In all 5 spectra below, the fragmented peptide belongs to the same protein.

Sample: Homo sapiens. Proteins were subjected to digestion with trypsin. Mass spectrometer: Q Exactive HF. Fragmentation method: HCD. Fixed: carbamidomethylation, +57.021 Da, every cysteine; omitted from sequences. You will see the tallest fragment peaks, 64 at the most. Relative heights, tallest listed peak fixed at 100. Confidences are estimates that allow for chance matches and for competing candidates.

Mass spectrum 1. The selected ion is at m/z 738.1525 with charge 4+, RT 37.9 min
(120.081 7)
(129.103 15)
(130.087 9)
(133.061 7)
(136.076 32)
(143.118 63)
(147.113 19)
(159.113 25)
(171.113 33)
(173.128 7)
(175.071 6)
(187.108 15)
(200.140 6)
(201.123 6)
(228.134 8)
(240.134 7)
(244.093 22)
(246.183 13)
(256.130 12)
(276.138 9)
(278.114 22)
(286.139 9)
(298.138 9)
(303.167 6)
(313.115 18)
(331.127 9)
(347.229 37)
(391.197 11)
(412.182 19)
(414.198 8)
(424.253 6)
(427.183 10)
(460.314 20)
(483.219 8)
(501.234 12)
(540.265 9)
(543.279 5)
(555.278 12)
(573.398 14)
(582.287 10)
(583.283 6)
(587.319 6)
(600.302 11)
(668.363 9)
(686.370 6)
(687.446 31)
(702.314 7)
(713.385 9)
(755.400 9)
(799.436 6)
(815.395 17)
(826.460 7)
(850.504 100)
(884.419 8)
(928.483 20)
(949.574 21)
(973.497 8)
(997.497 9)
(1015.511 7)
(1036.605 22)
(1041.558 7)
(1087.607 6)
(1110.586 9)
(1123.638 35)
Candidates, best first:
1) AVDQSVLLM[+15.9949]KPEAELSVSSVYNLLTVK: very high, 99%
Fragment annotation: 147.11 (y1); 246.18 (y2); 347.23 (y3); 460.31 (y4); 573.40 (y5); 687.45 (y6); 850.50 (y7); 949.57 (y8); 1036.61 (y9); 1123.64 (y10); 171.11 (b2); 286.14 (b3); 414.20 (b4); 501.23 (b5); 600.30 (b6); 713.39 (b7); 826.46 (b8); 973.50 (b9); 129.10 (y1-H2O); 130.09 (y1-NH3); 483.22 (b5-H2O); 582.29 (b6-H2O); 143.12 (a2); 159.11 (int(SV-CO)); 173.13 (int(LS-CO)); 175.07 (int(SS)); 187.11 (int(SV)); 200.14 (int(NL-CO)); 201.12 (int(LS)); 228.13 (int(NL)); 244.09 (int(DQ)); 276.14 (int(M[+15.9949]K)); 278.11 (int(YN)); 298.14 (int(PEA)); 313.12 (int(DQS-H2O)); 331.13 (int(DQS)); 391.20 (int(YNL)); 427.18 (int(PEAE)); 540.27 (int(PEAEL)); 136.08 (immonium Y)

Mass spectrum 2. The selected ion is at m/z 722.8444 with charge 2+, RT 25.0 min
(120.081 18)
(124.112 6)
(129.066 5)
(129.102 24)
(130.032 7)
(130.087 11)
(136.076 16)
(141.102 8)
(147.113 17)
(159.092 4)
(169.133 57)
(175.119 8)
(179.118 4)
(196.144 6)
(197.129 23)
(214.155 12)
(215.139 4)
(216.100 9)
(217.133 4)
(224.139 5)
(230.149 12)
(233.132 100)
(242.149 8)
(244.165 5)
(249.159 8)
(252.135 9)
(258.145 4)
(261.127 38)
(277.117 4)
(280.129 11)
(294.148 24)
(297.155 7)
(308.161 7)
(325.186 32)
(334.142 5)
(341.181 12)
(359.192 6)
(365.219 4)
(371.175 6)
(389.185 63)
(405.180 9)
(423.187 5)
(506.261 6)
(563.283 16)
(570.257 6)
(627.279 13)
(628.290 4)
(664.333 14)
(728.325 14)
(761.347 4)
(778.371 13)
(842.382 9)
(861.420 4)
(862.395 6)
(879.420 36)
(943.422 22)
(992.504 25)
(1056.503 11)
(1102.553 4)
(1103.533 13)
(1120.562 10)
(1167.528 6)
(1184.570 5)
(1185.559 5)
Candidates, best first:
1) M[+15.9949]LQITNTGFEM[+15.9949]K: very high, 99%
Fragment annotation: 147.11 (y1); 294.15 (y2); 423.19 (y3); 570.26 (y4); 627.28 (y5); 728.33 (y6); 842.38 (y7); 943.42 (y8); 1056.50 (y9); 1184.57 (y10); 261.13 (b2); 389.19 (b3); 129.10 (y1-H2O); 130.09 (y1-NH3); 230.15 (y2-CH4SO); 277.12 (y2-NH3); 359.19 (y3-CH4SO); 405.18 (y3-H2O); 506.26 (y4-CH4SO); 563.28 (y5-CH4SO); 664.33 (y6-CH4SO); 778.37 (y7-CH4SO); 879.42 (y8-CH4SO); 992.50 (y9-CH4SO); 1120.56 (y10-CH4SO); 1167.53 (y10-NH3); 197.13 (b2-CH4SO); 325.19 (b3-CH4SO); 371.18 (b3-H2O); 233.13 (a2); 214.16 (int(LQ-CO)); 215.14 (int(IT)); 216.10 (int(TN)); 242.15 (int(LQ)); 334.14 (int(GFE)); 120.08 (immonium F)

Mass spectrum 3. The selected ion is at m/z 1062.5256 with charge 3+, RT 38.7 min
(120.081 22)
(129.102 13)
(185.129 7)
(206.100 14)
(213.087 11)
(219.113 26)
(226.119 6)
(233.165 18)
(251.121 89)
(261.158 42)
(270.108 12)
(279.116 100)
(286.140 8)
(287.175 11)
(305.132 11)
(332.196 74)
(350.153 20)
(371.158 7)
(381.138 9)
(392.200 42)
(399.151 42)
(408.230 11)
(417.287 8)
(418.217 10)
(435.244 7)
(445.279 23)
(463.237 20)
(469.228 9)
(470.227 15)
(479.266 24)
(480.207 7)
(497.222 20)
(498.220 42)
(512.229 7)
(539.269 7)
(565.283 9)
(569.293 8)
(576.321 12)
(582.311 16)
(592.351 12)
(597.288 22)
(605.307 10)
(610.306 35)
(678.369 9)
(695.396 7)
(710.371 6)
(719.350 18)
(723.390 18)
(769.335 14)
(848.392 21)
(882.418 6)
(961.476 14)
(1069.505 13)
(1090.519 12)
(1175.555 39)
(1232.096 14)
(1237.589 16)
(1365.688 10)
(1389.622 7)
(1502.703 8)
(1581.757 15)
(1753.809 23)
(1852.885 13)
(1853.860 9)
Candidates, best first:
1) MFIFAILPDGEVVGDSEKFEIENCLANK: very high, 99%
Fragment annotation: 261.16 (y2); 332.20 (y3); 445.28 (y4); 605.31 (y5); 719.35 (y6); 848.39 (y7); 961.48 (y8); 1090.52 (y9); 1237.59 (y10); 1365.69 (y11); 1581.76 (y13); 1753.81 (y15); 1852.89 (y16); 1069.51 (y19²⁺); 1175.56 (y21²⁺); 1232.10 (y22²⁺); 279.12 (b2); 392.20 (b3); 539.27 (b4); 610.31 (b5); 723.39 (b6); 129.10 (y1-H2O); 251.12 (a2); 582.31 (a5); 695.40 (a6); 185.13 (int(AI)); 213.09 (int(PD)); 219.11 (int(FA)); 270.11 (int(PDG)); 286.14 (int(GEV)); 399.15 (int(PDGE)); 408.23 (int(FIF)); 479.27 (int(FIFA)); 498.22 (int(PDGEV)); 597.29 (int(PDGEVV)); 120.08 (immonium F)

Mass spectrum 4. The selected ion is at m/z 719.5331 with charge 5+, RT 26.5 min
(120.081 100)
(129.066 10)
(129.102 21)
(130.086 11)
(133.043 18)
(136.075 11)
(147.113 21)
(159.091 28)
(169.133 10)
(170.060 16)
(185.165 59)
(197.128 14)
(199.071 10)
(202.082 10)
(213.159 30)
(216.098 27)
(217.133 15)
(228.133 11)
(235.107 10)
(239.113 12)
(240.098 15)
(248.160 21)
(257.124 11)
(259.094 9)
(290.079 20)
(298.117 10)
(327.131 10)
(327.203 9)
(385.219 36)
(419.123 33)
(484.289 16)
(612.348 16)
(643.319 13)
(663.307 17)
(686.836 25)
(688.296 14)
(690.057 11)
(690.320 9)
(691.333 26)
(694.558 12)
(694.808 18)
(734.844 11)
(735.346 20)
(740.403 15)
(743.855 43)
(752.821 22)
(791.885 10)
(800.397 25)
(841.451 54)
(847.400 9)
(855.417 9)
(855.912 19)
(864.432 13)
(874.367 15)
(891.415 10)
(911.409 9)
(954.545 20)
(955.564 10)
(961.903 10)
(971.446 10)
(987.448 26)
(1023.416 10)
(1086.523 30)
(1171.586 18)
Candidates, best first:
1) VLNCDKQEVCEEFSQQLNSNGCITQQVHTK: very high, 99%
Fragment annotation: 147.11 (y1); 248.16 (y2); 385.22 (y3); 484.29 (y4); 612.35 (y5); 740.40 (y6); 841.45 (y7); 1171.59 (y10); 643.32 (y11²⁺); 686.84 (y12²⁺); 743.86 (y13²⁺); 800.40 (y14²⁺); 864.43 (y15²⁺); 213.16 (b2); 327.20 (b3); 987.45 (b8); 1086.52 (b9); 688.30 (b11²⁺); 752.82 (b12²⁺); 129.10 (y1-H2O); 130.09 (y1-NH3); 734.84 (y13-H2O²⁺); 735.35 (y13-NH3²⁺); 791.89 (y14-NH3²⁺); 855.42 (y15-H2O²⁺); 855.91 (y15-NH3²⁺); 185.17 (a2); 202.08 (int(NS)); 216.10 (int(SQ)); 228.13 (int(LN)); 235.11 (int(FS)); 239.11 (int(HT)); 257.12 (int(QQ)); 259.09 (int(EE)); 290.08 (int(CE)); 419.12 (int(CEE)); 120.08 (immonium F); 133.04 (immonium C(cam))

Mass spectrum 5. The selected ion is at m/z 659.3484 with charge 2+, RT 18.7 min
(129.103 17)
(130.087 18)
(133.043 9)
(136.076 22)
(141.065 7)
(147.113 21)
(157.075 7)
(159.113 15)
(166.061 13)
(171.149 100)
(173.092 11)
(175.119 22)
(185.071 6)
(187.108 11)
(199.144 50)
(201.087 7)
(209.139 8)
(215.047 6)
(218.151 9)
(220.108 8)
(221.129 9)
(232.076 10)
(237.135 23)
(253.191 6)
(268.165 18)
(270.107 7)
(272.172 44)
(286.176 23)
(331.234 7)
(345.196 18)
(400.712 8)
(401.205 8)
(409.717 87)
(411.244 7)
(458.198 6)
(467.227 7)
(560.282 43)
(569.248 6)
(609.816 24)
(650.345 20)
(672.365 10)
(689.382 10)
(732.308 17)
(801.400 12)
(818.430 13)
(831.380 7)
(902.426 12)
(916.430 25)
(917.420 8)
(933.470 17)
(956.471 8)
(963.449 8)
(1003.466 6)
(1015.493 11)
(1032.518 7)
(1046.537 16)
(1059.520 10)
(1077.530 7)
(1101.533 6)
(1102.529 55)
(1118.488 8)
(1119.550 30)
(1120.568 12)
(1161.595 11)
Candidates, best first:
1) VVSVDENFRPR: very high, 99%
Fragment annotation: 175.12 (y1); 272.17 (y2); 689.38 (y5); 345.20 (y5²⁺); 818.43 (y6); 409.72 (y6²⁺); 467.23 (y7²⁺); 1032.52 (y8); 1119.55 (y9); 560.28 (y9²⁺); 609.82 (y10²⁺); 199.14 (b2); 286.18 (b3); 1046.54 (b9); 411.24 (y3-NH3); 672.37 (y5-NH3); 801.40 (y6-NH3); 400.71 (y6-H2O²⁺); 401.21 (y6-NH3²⁺); 916.43 (y7-NH3); 1015.49 (y8-NH3); 1101.53 (y9-H2O); 1102.53 (y9-NH3); 268.17 (b3-H2O); 171.15 (a2); 650.35 (precursor-H2O²⁺); 159.11 (int(VS-CO)); 187.11 (int(VS))

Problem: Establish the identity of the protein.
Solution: Pregnancy zone protein (PZP, P20742).

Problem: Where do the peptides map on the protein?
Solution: VVSVDENFRPR (147-157), VLNCDKQEVCEEFSQQLNSNGCITQQVHTK (274-303), MLQITNTGFEMK (304-315), MFIFAILPDGEVVGDSEKFEIENCLANK (536-563), AVDQSVLLMKPEAELSVSSVYNLLTVK (595-621).

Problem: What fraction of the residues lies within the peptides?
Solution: They cover 7% of the protein, 108 of its 1482 residues.